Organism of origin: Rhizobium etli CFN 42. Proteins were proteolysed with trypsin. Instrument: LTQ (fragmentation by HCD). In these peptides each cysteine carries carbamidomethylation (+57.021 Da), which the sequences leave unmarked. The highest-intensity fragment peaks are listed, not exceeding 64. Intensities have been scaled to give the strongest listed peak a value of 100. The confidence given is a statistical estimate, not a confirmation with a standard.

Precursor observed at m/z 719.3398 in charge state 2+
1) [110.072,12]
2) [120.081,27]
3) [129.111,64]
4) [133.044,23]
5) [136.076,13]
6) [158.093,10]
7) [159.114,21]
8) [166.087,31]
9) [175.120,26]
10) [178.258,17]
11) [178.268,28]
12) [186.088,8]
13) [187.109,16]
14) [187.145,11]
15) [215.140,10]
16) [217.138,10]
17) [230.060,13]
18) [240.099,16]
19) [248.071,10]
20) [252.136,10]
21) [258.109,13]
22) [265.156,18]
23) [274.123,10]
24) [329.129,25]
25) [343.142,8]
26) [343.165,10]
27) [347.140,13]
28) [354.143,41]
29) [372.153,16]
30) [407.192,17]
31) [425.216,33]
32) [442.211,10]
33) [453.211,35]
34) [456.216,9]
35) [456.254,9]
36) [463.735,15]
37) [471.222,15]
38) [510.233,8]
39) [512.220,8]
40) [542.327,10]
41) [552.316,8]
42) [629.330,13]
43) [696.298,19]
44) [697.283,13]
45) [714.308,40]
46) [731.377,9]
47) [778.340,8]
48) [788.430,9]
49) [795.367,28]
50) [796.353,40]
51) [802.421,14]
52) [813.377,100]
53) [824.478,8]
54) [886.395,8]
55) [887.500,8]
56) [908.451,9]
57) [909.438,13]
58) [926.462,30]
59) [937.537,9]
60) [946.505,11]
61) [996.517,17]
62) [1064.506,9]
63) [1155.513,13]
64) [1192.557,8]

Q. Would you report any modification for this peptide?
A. No.

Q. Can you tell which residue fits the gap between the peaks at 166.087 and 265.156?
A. Observed difference: 99.069. Matching residue: valine (V). Residue mass: 99.068.

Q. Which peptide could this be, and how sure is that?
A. EQNVGGEVLCSVF, 99%

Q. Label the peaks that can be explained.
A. b8 = 813.377, b3-H2O = 354.143, b8-NH3 = 796.353, b7 = 714.308, b4-H2O = 453.211, y1 = 166.087, b9 = 926.462, b8-H2O = 795.367, F immonium = 120.081, internal-CSV-H2O = 329.129, C(cam) immonium = 133.044, internal-SV-CO = 159.114, b7-H2O = 696.298, y2 = 265.156, internal-SV = 187.109, b3 = 372.153, b2-H2O = 240.099, b4 = 471.222, b9-NH3 = 909.438, b2 = 258.109, b11-H2O = 1155.513, b7-NH3 = 697.283, internal-CSV = 347.140, internal-CS-H2O = 230.060, internal-VGGE = 343.165, internal-CS = 248.071, internal-LC = 274.123, b9-H2O = 908.451, b5-H2O = 510.233, y4 = 512.220

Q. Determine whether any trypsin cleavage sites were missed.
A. There are none.

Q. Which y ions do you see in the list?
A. y1, y2 and y4.

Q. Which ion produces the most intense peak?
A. The peak at m/z 813.377 comes from b8, that is, the first 8 residues (EQNVGGEV), charge 1+.

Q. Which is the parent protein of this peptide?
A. Small ribosomal subunit protein uS8 (rpsH, Q2K9K2), residues 120 to 132.